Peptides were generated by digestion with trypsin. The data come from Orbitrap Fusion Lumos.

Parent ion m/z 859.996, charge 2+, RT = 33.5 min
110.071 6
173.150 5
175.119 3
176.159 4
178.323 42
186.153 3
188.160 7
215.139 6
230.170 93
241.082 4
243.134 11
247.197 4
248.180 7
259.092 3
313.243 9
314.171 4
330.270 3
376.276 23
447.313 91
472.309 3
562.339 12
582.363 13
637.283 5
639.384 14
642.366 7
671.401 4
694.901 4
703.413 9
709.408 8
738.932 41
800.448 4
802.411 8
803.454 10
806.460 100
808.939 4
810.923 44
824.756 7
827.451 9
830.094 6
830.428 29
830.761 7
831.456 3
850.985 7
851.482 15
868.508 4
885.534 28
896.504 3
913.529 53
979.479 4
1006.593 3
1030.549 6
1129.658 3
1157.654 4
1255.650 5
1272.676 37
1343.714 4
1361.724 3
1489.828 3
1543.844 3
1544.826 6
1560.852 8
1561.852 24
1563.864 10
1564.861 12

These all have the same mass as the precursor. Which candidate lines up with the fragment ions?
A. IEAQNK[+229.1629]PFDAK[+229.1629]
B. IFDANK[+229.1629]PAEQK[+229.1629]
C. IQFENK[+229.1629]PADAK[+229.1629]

A, i.e. IEAQNK[+229.1629]PFDAK[+229.1629]. Matched b and y fragment ions: 16 for A, 3 for B and 7 for C.

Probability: 99%
Peaks accounted for: 215.139 a2, 230.170 intact tag, 243.134 b2, 314.171 b3, 376.276 y1, 447.313 y2, 472.309 internal NK[+229.1629], 562.339 y3, 582.363 y6^2, 639.384 y7^2, 671.401 internal AQNK[+229.1629], 694.901 y8-NH3^2, 703.413 y8^2, 709.408 y4, 738.932 y9^2, 803.454 y10^2, 806.460 y5, 850.985 prec-H2O^2, 851.482 prec-NH3^2, 885.534 a6, 896.504 b6-NH3, 913.529 b6, 1129.658 a8, 1157.654 b8, 1255.650 b9-NH3, 1272.676 b9, 1343.714 b10